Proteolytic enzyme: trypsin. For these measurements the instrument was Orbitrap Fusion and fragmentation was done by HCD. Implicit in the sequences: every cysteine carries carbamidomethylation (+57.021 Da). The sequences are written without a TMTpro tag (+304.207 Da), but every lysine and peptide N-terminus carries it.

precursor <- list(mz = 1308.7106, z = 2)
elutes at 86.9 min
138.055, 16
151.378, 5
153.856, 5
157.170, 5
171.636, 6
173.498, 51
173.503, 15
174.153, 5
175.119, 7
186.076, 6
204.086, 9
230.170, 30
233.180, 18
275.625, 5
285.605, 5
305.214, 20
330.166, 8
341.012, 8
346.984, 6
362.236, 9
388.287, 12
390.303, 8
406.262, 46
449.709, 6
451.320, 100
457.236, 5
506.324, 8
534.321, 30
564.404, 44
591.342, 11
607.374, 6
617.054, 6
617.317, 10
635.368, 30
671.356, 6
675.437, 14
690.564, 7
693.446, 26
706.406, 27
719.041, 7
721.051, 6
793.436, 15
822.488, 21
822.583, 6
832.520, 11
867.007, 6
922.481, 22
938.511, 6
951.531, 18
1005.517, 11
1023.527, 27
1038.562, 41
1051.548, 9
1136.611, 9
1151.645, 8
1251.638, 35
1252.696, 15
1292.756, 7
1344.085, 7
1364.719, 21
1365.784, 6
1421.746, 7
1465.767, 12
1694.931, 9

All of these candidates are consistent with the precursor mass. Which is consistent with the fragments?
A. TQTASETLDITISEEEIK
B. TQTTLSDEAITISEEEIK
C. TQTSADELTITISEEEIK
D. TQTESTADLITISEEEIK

The answer is TQTASETLDITISEEEIK, option A. Matches (b and y ions) = 21 for A, 16 for B, 16 for C and 16 for D.

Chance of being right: 0.99
Fragment annotation: y1 at 451.32, y2 at 564.40, y3 at 693.45, y4 at 822.49, y5 at 951.53, y6 at 1038.56, y7 at 1151.65, y8 at 1252.70, y9 at 1365.78, y12 at 1694.93, b1 at 406.26, b2 at 534.32, b3 at 635.37, b4 at 706.41, b5 at 793.44, b6 at 922.48, b7 at 1023.53, b8 at 1136.61, b9 at 1251.64, b10 at 1364.72, b11 at 1465.77, y3-18 at 675.44, b7-18 at 1005.52, a2 at 506.32, a3 at 607.37, internal TLD at 330.17, whole tag at 305.21